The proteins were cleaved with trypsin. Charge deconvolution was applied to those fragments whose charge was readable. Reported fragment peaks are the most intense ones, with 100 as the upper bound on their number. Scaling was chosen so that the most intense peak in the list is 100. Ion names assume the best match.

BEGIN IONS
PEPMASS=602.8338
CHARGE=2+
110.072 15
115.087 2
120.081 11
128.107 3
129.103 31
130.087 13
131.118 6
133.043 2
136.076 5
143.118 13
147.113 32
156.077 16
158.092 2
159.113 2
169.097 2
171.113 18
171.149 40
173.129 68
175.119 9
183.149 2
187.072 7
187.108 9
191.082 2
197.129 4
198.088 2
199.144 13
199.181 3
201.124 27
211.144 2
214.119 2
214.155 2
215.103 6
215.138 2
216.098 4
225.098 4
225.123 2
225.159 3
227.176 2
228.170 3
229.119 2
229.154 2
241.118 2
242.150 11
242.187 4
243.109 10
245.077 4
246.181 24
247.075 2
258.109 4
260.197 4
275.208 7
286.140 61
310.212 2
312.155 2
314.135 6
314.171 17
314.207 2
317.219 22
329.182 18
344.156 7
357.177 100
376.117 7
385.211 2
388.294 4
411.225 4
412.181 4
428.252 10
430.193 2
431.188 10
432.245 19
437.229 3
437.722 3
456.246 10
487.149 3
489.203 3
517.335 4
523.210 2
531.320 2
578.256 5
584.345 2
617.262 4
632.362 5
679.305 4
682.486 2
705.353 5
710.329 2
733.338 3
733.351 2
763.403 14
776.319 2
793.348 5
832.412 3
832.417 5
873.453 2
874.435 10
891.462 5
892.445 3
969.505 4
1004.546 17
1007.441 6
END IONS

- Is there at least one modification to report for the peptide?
  Nope.

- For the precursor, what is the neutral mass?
  Taking the proton mass 1.00728 off the m/z and then multiplying by 2 gives 1203.653 Da.

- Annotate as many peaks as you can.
  - y1 +K, 147.113
- y2 +K, 275.208
- y3 +L, 388.294
- y4 +E, 517.335
- y5 +D, 632.362
- y6 +M, 763.403
- y7 +Q, 891.462
- y8 +L, 1004.546
- b2 +SI, 201.124
- b3 +L, 314.207
- y1-18, 129.103
- y1-17, 130.087
- y7-18, 873.453
- y7-17, 874.435
- y7-18(2+), 437.229
- y7-17(2+), 437.722
- a2, 173.129
- int(MDE), 376.117
- int(MDEL), 489.203

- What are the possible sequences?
  SILQMDELKK, probability 99%

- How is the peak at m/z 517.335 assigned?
  The peak at m/z 517.335 is assigned to y4, which represents the last 4 residues (ELKK), charge 1+.

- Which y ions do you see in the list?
  y1, y2, y3, y4, y5, y6, y7 and y8.